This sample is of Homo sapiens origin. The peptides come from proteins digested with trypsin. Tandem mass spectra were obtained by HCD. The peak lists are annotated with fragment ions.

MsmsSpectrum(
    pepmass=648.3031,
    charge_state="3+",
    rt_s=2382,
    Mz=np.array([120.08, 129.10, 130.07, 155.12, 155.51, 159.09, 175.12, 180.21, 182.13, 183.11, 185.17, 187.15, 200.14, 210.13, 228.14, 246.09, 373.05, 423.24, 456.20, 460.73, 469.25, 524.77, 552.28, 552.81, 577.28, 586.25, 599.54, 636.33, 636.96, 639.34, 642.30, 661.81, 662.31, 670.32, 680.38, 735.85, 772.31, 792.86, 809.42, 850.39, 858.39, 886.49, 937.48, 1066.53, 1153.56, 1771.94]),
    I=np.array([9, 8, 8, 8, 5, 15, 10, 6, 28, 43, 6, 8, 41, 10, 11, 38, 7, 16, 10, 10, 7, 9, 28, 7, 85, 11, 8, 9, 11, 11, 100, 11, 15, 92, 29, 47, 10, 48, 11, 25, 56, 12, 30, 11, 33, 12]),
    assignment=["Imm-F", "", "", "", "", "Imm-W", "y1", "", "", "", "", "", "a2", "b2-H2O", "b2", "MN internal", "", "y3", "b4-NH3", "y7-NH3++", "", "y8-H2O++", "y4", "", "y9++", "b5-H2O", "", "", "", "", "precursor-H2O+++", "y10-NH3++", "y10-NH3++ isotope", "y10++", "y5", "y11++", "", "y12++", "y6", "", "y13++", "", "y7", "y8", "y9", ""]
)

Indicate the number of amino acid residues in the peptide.
The peptide has 15 residues.

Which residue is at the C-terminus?
The residue is arginine (R).

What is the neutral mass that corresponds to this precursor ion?
In daltons, 1941.887, from (m/z − 1.00728) × 3.

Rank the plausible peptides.
1. QVMNMWSEQEKETFR, very strong

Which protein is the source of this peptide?
Nuclear receptor corepressor 2 (NCOR2, Q9Y618), residues 427 to 441.

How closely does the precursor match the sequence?
The theoretical value, m/z 648.2977, yields a relative error of +8.3 ppm.